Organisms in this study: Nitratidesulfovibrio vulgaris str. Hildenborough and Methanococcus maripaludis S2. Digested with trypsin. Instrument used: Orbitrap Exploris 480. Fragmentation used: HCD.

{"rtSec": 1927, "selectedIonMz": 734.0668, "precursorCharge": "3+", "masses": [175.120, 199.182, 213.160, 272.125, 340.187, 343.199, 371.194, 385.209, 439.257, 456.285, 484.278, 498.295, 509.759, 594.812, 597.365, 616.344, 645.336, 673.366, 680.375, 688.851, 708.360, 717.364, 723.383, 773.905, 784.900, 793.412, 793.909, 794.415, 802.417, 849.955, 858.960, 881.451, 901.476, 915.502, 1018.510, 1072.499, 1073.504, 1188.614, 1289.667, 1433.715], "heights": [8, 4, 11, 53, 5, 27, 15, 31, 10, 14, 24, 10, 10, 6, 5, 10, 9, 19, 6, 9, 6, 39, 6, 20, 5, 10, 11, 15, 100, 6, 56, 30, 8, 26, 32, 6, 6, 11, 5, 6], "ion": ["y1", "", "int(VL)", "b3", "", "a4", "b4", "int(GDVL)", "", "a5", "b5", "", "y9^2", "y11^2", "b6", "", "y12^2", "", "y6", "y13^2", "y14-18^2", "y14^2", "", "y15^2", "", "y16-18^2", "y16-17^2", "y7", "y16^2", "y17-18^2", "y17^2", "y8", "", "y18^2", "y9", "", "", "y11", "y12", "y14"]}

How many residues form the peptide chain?
22 amino acid residues.

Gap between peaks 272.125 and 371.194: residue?
That is a gap of 99.069, so it matches valine (V) (residue mass 99.068).

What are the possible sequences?
VGDVLIGLGSTGLHSNGYTLAR
Probability correct: 99%
Probable co-eluting peptide: KVSEVGPDEMILDIGPATATR, 3+, precursor 733.72. Ions: y6 616.344, y7 673.366, y9 901.476, b10 1072.499